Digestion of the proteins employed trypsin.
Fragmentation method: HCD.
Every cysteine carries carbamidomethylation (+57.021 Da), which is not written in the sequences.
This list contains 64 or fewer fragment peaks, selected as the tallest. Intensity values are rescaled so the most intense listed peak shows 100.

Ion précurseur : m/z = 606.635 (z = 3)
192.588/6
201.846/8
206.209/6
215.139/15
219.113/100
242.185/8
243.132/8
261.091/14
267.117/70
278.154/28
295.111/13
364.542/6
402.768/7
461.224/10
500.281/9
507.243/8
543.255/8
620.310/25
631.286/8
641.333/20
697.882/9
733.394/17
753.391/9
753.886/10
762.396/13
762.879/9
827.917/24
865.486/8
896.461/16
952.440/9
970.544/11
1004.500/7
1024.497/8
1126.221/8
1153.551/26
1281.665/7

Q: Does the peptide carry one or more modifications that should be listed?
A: No modifications to list.

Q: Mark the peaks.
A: 278.154 (y2 +MK); 620.310 (y5 +NEV); 733.394 (y6 +I); 896.461 (y7 +Y); 1153.551 (y9 +EQ); 1281.665 (y10 +K); 641.333 (y10^2); 697.882 (y11^2 +L); 762.396 (y12^2 +E); 827.917 (y13^2 +M); 295.111 (b2 +YM); 543.255 (b8^2); 753.391 (y12-H2O^2); 753.886 (y12-NH3^2); 267.117 (a2); 242.185 (int. LK); 261.091 (int. ME)

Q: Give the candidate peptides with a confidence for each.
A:
- YMELKEQYINEVMK: 0.99

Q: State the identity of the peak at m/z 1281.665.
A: The signal at m/z 1281.665 is annotated y10: the last 10 residues (KEQYINEVMK), charge 1+.

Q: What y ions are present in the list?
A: y2, y5, y6, y7, y9, y10, y11, y12 and y13.

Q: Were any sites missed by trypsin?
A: 1 missed: after K5.